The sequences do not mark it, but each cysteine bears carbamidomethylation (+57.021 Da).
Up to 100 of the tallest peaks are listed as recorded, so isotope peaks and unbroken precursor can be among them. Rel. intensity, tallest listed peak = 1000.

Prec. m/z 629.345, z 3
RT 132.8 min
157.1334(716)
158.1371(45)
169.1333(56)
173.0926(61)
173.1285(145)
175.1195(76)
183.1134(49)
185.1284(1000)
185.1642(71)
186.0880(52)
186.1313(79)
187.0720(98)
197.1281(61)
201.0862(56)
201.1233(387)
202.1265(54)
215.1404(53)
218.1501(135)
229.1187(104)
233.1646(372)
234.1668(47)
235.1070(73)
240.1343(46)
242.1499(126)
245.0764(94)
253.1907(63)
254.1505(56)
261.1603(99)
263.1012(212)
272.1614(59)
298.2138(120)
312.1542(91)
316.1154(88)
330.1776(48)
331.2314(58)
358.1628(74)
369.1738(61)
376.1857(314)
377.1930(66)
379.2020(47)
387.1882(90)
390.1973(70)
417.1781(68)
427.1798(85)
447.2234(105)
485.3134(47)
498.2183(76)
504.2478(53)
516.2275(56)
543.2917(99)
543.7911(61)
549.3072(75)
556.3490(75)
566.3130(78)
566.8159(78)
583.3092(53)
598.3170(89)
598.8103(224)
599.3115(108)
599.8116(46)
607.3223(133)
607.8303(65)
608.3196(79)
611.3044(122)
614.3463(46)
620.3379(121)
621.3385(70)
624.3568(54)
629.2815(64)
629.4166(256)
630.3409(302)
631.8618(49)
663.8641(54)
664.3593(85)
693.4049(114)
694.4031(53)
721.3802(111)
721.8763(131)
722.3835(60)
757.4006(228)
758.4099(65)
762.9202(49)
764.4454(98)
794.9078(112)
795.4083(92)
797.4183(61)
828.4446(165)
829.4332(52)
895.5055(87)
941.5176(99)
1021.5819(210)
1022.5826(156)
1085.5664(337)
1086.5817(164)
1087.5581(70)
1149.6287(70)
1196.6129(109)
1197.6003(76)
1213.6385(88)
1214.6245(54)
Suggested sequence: LALFDIQGSLAHAAM[+15.9949]LAK 99%
Mods: oxidation on M15
Chemical formula: C85H140N22O24S
Theoretical neutral mass: 1885.0132 Da
Backbone bonds with an ion: 13 of 17
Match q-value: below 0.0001
Protein match: Argininosuccinate lyase (argH, Q1LJQ2)
Residues: 37-54
Organism: Cupriavidus metallidurans
Peak assignments: a2 at 157.1334; a2 13C at 158.1371; b2 at 185.1284; int(QG) at 186.0880; b2 13C at 186.1313; y2-17 at 201.1233; y2-17 13C at 202.1265; y2 at 218.1501; int(DI) at 229.1187; int(LF-28) at 233.1646; int(LF-28) 13C at 234.1668; int(FD-28) at 235.1070; int(IQ) at 242.1499; int(SLA-18) at 254.1505; int(LF) at 261.1603; int(FD) at 263.1012; int(SLA) at 272.1614; b3 at 298.2138; y3 at 331.2314; int(LFD) at 376.1857; int(LFD) 13C at 377.1930; y7^2 at 379.2020; int(ALFD) at 447.2234; int(FDIQ) at 504.2478; y11^2 at 543.2917; y11^2 13C at 543.7911; y5 at 549.3072; y6-64 at 556.3490; y12-18^2 at 598.3170; y12-17^2 at 598.8103; y12-17^2 13C at 599.3115; y12-17^2 13C2 at 599.8116; y12^2 at 607.3223; y6 at 620.3379; y6 13C at 621.3385; y13-64^2 at 631.8618; y13^2 at 663.8641; y7-64 at 693.4049; y7-64 13C at 694.4031; y14^2 at 721.3802; y14^2 13C at 721.8763; y14^2 13C2 at 722.3835; y7 at 757.4006; y7 13C at 758.4099; y8-64 at 764.4454; y15^2 at 794.9078; y15^2 13C at 795.4083; y8 at 828.4446; y9 at 941.5176; y11-64 at 1021.5819; y11-64 13C at 1022.5826; y11 at 1085.5664; y12-17 at 1196.6129; y12 at 1213.6385

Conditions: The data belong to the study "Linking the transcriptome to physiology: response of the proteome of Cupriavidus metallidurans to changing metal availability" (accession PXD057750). Source organism: Cupriavidus metallidurans CH34. Peptides were generated by digestion with trypsin. MS/MS on Orbitrap Exploris 480, fragmentation by HCD.